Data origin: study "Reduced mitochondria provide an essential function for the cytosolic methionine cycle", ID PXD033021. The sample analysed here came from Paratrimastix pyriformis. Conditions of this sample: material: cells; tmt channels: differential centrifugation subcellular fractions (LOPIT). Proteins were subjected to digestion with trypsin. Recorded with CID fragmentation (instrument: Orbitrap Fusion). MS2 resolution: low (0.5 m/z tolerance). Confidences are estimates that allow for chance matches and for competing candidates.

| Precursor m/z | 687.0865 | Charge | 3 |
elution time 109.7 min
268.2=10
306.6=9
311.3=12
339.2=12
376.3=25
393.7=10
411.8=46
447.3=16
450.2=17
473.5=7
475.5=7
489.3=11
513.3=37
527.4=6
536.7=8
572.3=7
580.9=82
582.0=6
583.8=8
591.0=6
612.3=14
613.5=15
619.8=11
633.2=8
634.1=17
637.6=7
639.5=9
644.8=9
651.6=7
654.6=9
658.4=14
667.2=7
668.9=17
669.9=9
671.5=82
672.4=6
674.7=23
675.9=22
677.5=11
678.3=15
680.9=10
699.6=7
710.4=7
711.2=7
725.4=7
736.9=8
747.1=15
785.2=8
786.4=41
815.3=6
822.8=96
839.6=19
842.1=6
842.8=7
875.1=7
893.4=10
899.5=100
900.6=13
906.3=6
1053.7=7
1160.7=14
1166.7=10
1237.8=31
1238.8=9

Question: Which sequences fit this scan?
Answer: (tmt)-SLGGGGAGLPGLAPLVHK(tmt)
Reliability: high
Close rivals: n/a

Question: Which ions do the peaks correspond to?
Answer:
306.6: y(3)++
376.3: y(1)
393.7: b(8)++
411.8: y(5)++
447.3: y(6)++
450.2: b(9)++
513.3: y(2)
580.9: y(9)++
583.8: b(12)++
612.3: y(3)
619.8: b(13)++
637.6: y(10)++
658.4: b(6)
725.4: y(4)
786.4: b(8)
822.8: y(5)
842.8: b(17)++
893.4: y(6)
899.5: b(9)
900.6: b(9) 13C
1053.7: b(11)
1160.7: y(9)
1166.7: b(12)
1237.8: b(13)
1238.8: b(13) 13C

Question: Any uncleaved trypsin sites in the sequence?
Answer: No site was missed.

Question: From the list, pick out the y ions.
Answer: y1, y2, y3, y4, y5, y6, y9 and y10.

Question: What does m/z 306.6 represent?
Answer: At m/z 306.6: y(3)++, corresponding to the last 3 residues (VHK), charge 2+.